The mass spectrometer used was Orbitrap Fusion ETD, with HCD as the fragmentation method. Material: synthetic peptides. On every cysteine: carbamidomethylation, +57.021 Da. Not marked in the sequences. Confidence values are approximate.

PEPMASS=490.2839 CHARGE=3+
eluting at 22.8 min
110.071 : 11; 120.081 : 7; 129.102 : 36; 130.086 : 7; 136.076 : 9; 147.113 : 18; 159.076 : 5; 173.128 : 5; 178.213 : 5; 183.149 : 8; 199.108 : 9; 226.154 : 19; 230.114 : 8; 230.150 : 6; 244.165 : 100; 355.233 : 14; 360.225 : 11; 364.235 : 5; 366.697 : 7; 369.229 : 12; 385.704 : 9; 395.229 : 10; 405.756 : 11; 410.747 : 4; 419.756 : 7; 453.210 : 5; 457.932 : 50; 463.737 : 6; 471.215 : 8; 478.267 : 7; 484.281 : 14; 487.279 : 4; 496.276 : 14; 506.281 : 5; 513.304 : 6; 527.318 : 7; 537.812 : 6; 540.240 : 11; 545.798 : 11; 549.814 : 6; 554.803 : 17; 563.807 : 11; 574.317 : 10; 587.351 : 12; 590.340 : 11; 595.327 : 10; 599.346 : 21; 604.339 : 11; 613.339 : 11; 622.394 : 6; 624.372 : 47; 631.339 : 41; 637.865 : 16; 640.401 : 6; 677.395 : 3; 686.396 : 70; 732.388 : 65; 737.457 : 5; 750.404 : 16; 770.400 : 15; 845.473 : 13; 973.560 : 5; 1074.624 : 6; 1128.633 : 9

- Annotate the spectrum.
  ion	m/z
y1-H2O+	129.102
y1-NH3+	130.086
y1+	147.113
int TG	159.076
int PT	199.108
y2-H2O+	226.154
int TK	230.150
y2+	244.165
b7-H2O++	360.225
y8++	366.697
b7++	369.229
b4+	395.229
b8-H2O++	410.747
b8++	419.756
y14+++	457.932
b5-H2O+	478.267
precursor-H2O+++	484.281
y10++	487.279
b5+	496.276
int PTVTK	527.318
y11++	537.812
b12-H2O++	554.803
b12++	563.807
y6+	574.317
y12++	587.351
b13-H2O++	604.339
b13++	613.339
b6+	624.372
y7+	631.339
y13++	637.865
int PTVTKI	640.401
y14-H2O++	677.395
y14++	686.396
y8+	732.388
b7+	737.457
y9+	845.473
y10+	973.560
y11+	1074.624

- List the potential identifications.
  1. PPTVTKITGGSSVPK (prob. 99%)